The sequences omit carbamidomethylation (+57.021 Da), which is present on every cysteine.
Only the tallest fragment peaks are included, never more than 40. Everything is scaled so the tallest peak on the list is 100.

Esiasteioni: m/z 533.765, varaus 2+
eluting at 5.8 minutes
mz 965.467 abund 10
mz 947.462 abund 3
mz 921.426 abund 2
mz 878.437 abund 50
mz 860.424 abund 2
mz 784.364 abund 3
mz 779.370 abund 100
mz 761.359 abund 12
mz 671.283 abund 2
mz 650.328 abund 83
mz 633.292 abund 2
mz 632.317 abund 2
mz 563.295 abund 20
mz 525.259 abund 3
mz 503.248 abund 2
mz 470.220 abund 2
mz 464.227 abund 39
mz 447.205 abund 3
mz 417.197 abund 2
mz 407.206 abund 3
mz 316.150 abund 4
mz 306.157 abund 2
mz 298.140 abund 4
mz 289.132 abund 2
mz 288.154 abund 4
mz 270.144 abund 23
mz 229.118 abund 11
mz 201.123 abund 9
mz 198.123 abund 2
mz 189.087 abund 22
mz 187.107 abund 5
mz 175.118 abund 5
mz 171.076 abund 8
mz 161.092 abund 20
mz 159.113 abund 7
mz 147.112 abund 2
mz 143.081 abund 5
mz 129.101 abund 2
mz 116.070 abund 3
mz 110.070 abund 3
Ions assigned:
mz,ion
175.118,y(1) +R
306.157,y(2) +M
407.206,y(3) +T
464.227,y(4) +G
563.295,y(5) +V
650.328,y(6) +S
779.370,y(7) +E
878.437,y(8) +V
965.467,y(9) +S
189.087,b(2) +TS
288.154,b(3) +V
417.197,b(4) +E
761.359,b(8)
289.132,y(2)-NH3
447.205,y(4)-NH3
632.317,y(6)-H2O
860.424,y(8)-H2O
947.462,y(9)-H2O
171.076,b(2)-H2O
270.144,b(3)-H2O
161.092,a(2)
159.113,internal SV-CO
187.107,internal SV
201.123,internal VE-CO
229.118,internal VE
298.140,internal SVE-H2O
316.150,internal SVE
Best hit: TSVESVGTMR (prob. 99%)
Modified residues: none | Formula: C42H75N13O17S | Calculated mass: 1065.5125 Da | Bond coverage: 9 of 9 | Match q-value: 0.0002

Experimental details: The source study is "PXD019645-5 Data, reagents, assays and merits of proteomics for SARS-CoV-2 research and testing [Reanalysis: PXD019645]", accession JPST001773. Digestion of the proteins employed trypsin. The instrument in this experiment was Orbitrap Fusion Lumos.